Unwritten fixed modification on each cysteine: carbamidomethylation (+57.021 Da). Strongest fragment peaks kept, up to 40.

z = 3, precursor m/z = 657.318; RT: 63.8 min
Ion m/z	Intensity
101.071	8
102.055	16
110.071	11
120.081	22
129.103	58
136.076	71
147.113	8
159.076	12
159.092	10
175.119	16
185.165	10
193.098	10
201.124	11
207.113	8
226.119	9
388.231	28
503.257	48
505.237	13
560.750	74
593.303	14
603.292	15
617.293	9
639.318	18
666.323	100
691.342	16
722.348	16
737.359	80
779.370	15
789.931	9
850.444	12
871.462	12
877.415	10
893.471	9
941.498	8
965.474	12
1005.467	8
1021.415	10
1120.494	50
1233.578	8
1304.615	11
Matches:
  VGEGHLEGPEDLAYDAAAR (high, 99%)
Calculated mass: 1968.9177 Da
Explained intensity: 74%
Bonds covered: 10 of 18
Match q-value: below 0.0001
Neutral mass: 1968.932 Da
Order not fixed by the main ion series: V1-L6, P9-E10
Peak assignments: 102.055 is E immonium | 110.071 is H immonium | 129.103 is a2+ | 136.076 is Y immonium | 175.119 is y1+ | 388.231 is y4+ | 503.257 is y5+ | 560.750 is b11++ | 593.303 is b6+ | 617.293 is b12++ | 666.323 is y6+ | 722.348 is b7+ | 737.359 is y7+ | 779.370 is b8+ | 850.444 is y8+ | 965.474 is y9+ | 1005.467 is b10+ | 1120.494 is b11+ | 1233.578 is b12+ | 1304.615 is b13+

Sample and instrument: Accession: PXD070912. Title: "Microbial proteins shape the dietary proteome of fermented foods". Experimental condition: material: tempeh; extract: SDS lysate, S-Trap tryptic peptides. The peptides result from digestion with trypsin. Mass spectrometer: Orbitrap Exploris 480. Fragmentation method: HCD.